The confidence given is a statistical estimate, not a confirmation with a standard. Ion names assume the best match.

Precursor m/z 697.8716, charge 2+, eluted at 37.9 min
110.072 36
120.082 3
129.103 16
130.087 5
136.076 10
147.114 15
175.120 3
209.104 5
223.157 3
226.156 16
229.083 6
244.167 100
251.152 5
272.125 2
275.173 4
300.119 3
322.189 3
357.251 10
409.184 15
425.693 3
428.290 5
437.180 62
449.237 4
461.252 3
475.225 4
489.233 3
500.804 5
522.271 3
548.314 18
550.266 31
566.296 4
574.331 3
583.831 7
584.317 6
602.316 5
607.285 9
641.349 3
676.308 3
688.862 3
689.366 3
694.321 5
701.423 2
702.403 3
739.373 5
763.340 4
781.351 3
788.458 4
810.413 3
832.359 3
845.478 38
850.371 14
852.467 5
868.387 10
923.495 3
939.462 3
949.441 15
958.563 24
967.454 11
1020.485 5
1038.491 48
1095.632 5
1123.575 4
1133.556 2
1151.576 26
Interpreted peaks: y2 (244.167) | b4 (437.180) | b11 (1038.491) | y9 (845.478) | H immonium (110.072) | b5 (550.266) | b12 (1151.576) | y10 (958.563) | y11++ (548.314) | y2-H2O (226.156) | y1-H2O (129.103) | y1 (147.114) | b10-H2O (949.441) | a4 (409.184) | b9-H2O (850.371) | b10 (967.454) | y3 (357.251) | b9 (868.387) | b6 (607.285) | y12++ (583.831) | b2 (229.083) | b11-H2O (1020.485) | internal HL (251.152) | y1-NH3 (130.087) | y4 (428.290) | b7 (694.321) | internal AH (209.104) | y11 (1095.632) | b10-H2O++ (475.225) | y8 (788.458) | b8-H2O (763.340) | a12 (1123.575) | b8 (781.351) | internal HL-CO (223.157) | b3 (300.119) | p-NH3++ (689.366) | p-H2O++ (688.862) | internal AHL (322.189) | a5 (522.271) | b7-H2O (676.308) | a10 (939.462) | y13++ (641.349) | b9-H2O++ (425.693) | y7 (701.423) | b12-H2O (1133.556) | a3 (272.125)
Peptide candidates:
1) [Acetyl]-ADAHLGSSSVALPK | 99%
Modified residues: acetylation on the N-terminus
Molecular formula: C60H99N17O21
Monoisotopic mass: 1393.7201 Da
Precursor mass error: +6.1 ppm
Protein match: Torsin-1A-interacting protein 2 (TOR1AIP2, Q8NFQ8)
Species: Homo sapiens

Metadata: Taxon: Homo sapiens. Enzyme used for proteolysis: trypsin. Note that fragmentation was by HCD.